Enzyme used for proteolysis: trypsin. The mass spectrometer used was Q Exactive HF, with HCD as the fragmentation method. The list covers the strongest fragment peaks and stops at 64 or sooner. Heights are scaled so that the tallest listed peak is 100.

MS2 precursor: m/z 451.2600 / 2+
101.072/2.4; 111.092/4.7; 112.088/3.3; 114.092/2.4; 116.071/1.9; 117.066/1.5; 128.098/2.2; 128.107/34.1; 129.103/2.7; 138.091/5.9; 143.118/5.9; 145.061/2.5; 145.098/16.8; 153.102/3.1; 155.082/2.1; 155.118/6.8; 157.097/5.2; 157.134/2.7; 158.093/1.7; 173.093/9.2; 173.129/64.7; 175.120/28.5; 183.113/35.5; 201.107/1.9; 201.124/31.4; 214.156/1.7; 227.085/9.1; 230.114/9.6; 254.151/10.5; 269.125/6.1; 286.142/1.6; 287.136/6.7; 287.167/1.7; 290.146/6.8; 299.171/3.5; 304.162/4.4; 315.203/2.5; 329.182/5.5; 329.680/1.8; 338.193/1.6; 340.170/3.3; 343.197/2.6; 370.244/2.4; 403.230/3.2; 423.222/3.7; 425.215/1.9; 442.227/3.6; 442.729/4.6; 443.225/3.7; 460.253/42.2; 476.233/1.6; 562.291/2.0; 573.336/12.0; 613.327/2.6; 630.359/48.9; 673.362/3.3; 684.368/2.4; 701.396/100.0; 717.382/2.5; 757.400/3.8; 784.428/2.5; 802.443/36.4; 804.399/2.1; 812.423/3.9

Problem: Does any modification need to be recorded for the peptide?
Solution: No, none to report.

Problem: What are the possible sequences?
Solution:
* VTAGIGVER: 0.99

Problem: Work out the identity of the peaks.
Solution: imm(R-NH3) at 112.088; internal GV-CO at 129.103; internal TA-CO at 145.098; internal TA-H2O at 155.082; internal GV at 157.097; y1-NH3 at 158.093; internal TA at 173.093; a2 at 173.129; y1 at 175.120; b2-H2O at 183.113; b2 at 201.124; internal TAG at 230.114; b3-H2O at 254.151; internal GVE at 286.142; y2-NH3 at 287.136; internal AGIG at 299.171; y2 at 304.162; b4 at 329.182; internal TAGI at 343.197; y3 at 403.230; y4-NH3 at 443.225; y4 at 460.253; y5 at 573.336; y6-NH3 at 613.327; y6 at 630.359; y7-NH3 at 684.368; y7 at 701.396; y8-H2O at 784.428; y8 at 802.443

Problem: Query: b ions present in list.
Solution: b2 and b4.

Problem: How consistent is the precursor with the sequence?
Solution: m/z (calc) = 451.2587; error = +2.8 ppm.

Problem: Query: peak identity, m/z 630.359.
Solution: The signal at m/z 630.359 corresponds to y6, namely the last 6 residues (GIGVER), charge 1+.

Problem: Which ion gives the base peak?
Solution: The m/z 701.396 peak is y7, meaning the last 7 residues (AGIGVER), charge 1+.